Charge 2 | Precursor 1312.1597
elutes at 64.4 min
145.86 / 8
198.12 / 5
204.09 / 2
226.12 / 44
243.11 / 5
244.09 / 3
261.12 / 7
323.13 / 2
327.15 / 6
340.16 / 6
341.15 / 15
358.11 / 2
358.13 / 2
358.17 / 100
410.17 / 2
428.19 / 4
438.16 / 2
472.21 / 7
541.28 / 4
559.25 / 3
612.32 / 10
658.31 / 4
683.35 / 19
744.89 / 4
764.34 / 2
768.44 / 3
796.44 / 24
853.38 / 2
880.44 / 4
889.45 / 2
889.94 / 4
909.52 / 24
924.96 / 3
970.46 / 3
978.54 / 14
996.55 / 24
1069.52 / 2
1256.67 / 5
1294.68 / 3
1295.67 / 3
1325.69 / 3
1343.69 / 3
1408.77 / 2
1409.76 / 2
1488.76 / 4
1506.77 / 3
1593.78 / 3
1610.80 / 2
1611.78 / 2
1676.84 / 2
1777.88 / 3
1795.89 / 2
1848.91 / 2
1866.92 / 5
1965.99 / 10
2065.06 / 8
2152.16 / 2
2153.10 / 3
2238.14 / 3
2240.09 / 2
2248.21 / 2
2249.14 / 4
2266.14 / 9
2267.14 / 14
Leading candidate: [+26.0157]-HYTIAALLSPYSYSTTAVVSNPQN
Certainty: tentative, 60%
Not ruled out: n/a
Precursor neutral mass: 2622.305 Da
Peak labels:
198.12: internal PQ-CO
226.12: internal PQ
243.11: y2-H2O
244.09: y2-NH3
261.12: y2
327.15: b2
340.16: y3-H2O
341.15: y3-NH3
358.17: y3
428.19: b3
472.21: y4
541.28: b4
559.25: y5
612.32: b5
658.31: y6
683.35: b6
744.89: b13-H2O^2
768.44: a7
796.44: b7
889.45: b16-H2O^2
909.52: b8
924.96: b17-H2O^2
978.54: b9-H2O
996.55: b9
1256.67: b11
1325.69: b12-H2O
1343.69: b12
1488.76: b13-H2O
1506.77: b13
1593.78: b14
1676.84: b15-H2O
1777.88: b16-H2O
1795.89: b16
1848.91: b17-H2O
1866.92: b17
1965.99: b18
2065.06: b19
2238.14: a21
2249.14: b21-NH3
2266.14: b21
2267.14: b21 13C

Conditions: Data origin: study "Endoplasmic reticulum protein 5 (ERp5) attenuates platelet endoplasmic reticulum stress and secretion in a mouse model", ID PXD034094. In terms of species, the sample is from Mus musculus. Peptides were produced with trypsin as the protease. Fragmentation by HCD; spectra measured on Q Exactive HF.